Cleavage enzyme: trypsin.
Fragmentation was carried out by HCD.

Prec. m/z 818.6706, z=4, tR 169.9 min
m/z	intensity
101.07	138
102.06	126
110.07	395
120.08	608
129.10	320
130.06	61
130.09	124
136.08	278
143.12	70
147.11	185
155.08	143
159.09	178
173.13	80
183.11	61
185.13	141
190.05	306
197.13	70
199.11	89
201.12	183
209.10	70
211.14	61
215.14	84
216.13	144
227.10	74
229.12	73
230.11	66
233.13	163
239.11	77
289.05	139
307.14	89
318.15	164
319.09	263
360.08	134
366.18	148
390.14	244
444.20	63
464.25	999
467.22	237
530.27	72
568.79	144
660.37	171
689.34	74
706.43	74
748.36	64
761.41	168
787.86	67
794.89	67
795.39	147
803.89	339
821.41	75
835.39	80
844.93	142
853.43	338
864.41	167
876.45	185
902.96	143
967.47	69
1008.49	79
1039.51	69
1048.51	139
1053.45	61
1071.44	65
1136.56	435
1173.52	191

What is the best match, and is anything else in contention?
VEHTPDGVKWLDTQVVLAM[Oxidation]PYDTPVPGYK (99%)

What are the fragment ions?
y1 147.11
y4 464.25
y6 660.37
y8 876.45
y9 1039.51
y10 1136.56
y10++ 568.79
b2 229.12
b3 366.18
b4 467.22
b8 835.39
b12++ 689.34
b14++ 803.89
b15++ 853.43
b16++ 902.96
y1-H2O 129.10
y1-NH3 130.09
b14-H2O++ 794.89
b14-NH3++ 795.39
a2 201.12
int. PG 155.08
int. LA 185.13
int. PV 197.13
int. TP 199.11
int. TQ 230.11
int. HT 239.11
int. PGY 318.15
int. DTQV 444.20
immonium Q 101.07
immonium E 102.06
immonium H 110.07
immonium Y 136.08
immonium W 159.09

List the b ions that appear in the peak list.
b2, b3, b4, b8, b12, b14, b15 and b16.

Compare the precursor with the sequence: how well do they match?
Theoretical m/z = 818.6641, thus error = +8.0 ppm.